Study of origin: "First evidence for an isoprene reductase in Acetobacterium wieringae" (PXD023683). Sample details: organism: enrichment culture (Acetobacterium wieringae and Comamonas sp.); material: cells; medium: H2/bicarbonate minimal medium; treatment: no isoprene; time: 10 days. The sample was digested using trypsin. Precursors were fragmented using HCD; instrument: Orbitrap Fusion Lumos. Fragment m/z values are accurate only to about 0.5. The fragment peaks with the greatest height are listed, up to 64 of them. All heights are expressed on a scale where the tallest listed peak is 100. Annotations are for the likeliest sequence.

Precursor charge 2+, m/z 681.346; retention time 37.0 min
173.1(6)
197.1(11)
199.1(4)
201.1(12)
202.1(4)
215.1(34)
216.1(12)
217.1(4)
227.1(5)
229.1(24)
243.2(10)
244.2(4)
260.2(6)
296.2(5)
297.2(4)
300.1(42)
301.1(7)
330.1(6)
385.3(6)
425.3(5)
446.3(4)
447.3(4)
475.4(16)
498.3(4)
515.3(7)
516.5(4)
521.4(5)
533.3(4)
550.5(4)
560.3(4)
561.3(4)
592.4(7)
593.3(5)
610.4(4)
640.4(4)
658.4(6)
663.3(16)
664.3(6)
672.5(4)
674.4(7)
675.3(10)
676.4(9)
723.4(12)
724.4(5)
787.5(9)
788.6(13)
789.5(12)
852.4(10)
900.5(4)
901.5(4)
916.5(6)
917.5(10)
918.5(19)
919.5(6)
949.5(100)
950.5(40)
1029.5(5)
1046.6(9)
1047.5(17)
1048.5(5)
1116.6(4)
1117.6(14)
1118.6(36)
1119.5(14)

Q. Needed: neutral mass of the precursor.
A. From (m/z − 1.00728) × 2 we get 1360.677 Da.

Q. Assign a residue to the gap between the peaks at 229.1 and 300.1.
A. Spacing 71.0 -> alanine (A), residue mass 71.0.

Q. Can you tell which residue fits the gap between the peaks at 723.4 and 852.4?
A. The residue matching the gap of 129.0 is glutamate (E), residue mass 129.0.

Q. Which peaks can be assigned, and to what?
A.
| m/z | ion |
|---|---|
| 521.4 | y4 |
| 592.4 | y5 |
| 723.4 | y6 |
| 852.4 | y7 |
| 949.5 | y8 |
| 475.4 | y8^2 |
| 229.1 | b2 |
| 300.1 | b3 |
| 1116.6 | y10-NH3 |
| 201.1 | a2 |
| 385.3 | a4 |
| 672.5 | parent-H2O^2 |
| 724.4 | y6 13C |
| 950.5 | y8 13C |

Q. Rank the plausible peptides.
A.
- LDALPEMAAQFR, probability 99%

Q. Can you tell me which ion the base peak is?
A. The signal at m/z 949.5 is annotated y8: the last 8 residues (PEMAAQFR), charge 1+.

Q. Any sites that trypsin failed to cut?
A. No missed sites.

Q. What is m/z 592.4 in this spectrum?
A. The identity of the m/z 592.4 peak is y5: the last 5 residues (AAQFR), charge 1+.

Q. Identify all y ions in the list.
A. y4, y5, y6, y7 and y8.